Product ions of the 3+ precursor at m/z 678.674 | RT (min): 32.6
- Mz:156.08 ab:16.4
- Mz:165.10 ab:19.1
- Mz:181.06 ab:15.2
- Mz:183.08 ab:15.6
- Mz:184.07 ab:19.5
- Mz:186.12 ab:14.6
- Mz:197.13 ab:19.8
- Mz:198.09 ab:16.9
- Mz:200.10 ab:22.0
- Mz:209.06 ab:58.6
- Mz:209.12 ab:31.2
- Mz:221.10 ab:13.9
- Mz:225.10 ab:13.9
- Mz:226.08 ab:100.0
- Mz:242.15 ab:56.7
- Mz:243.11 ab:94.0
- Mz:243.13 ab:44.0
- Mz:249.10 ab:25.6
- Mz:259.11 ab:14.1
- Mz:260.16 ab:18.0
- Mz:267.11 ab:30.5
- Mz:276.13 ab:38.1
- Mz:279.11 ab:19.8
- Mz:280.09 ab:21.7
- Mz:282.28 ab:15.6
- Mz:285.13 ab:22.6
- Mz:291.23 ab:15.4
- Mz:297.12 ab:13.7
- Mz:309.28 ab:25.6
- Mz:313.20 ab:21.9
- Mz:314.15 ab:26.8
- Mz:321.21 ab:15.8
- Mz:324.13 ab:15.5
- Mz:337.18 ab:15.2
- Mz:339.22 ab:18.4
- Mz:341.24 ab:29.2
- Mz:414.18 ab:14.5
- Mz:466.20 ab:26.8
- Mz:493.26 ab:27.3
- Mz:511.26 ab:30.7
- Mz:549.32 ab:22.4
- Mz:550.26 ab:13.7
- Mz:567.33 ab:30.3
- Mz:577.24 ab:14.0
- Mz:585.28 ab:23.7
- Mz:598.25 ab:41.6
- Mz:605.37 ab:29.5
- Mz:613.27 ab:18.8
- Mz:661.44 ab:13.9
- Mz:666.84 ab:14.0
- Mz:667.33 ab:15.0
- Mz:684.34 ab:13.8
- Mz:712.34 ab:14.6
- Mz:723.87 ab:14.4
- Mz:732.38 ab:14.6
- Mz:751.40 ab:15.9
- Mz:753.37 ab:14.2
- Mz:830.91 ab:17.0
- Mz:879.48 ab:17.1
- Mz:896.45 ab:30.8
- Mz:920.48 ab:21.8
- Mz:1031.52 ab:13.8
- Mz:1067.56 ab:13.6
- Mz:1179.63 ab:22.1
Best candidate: NQAQEHFGKDKSKEFQL
Chance of being right: 90%
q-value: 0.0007 | Protein's organism: Homo sapiens | Observed mass: 2033.000 Da
Annotated peaks:
  226.08 b2-NH3
  243.11 b2
  242.15 y2-H2O
  243.13 y2-NH3
  896.45 y15++
  314.15 b3
  466.20 internal AQEH
  1179.63 y10
  260.16 y2
  879.48 y7
  751.40 y6
  732.38 y12++
  414.18 internal EHF
  723.87 y12-NH3++
  225.10 b2-H2O
  297.12 b3-NH3

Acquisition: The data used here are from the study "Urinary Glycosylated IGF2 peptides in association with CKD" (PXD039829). The material is from Homo sapiens. The sample: material: urine; method: CE-MS/MS, Orbitrap Velos, positive mode, HCD. The samples were not digested with a protease.